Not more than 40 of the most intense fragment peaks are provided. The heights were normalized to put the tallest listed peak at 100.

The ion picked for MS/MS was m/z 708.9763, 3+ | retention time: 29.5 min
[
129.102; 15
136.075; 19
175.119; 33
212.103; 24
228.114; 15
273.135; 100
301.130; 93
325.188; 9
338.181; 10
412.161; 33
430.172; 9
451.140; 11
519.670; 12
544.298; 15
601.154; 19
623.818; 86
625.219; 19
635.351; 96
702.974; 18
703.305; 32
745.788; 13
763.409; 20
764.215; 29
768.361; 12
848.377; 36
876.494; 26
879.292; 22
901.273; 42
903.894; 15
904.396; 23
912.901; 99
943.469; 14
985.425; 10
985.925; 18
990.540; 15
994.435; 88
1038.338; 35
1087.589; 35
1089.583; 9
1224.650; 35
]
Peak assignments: 136.075 = Imm-Y | 175.119 = y1 | 212.103 = int PN | 273.135 = a2 | 301.130 = b2 | 325.188 = int PNL | 412.161 = b3-H2O | 430.172 = b3 | 451.140 = b7^2 | 519.670 = b8^2 | 544.298 = y9^2 | 625.219 = b10^2 | 635.351 = y5 | 702.974 = precursor-H2O^3 | 703.305 = precursor-NH3^3 | 745.788 = b12^2 | 763.409 = y6 | 768.361 = y13^2 | 848.377 = y14^2 | 876.494 = y7 | 901.273 = b7 | 903.894 = y15-H2O^2 | 904.396 = y15-NH3^2 | 912.901 = y15^2 | 985.425 = y16-H2O^2 | 985.925 = y16-NH3^2 | 990.540 = y8 | 994.435 = y16^2 | 1038.338 = b8 | 1087.589 = y9 | 1224.650 = y10
Sequence: HYEC[Carbamidomethyl]SSDHPNLQPYLSR with a sodium ion in place of a proton (+21.982 Da); the site is not settled
P(correct): 90%
Species: Homo sapiens

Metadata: Sample source (organism): Homo sapiens. Experimental condition: material: lens fiber cells; extract: urea-insoluble fraction. For digestion, trypsin was used. Note that the data were acquired on Q Exactive with HCD fragmentation.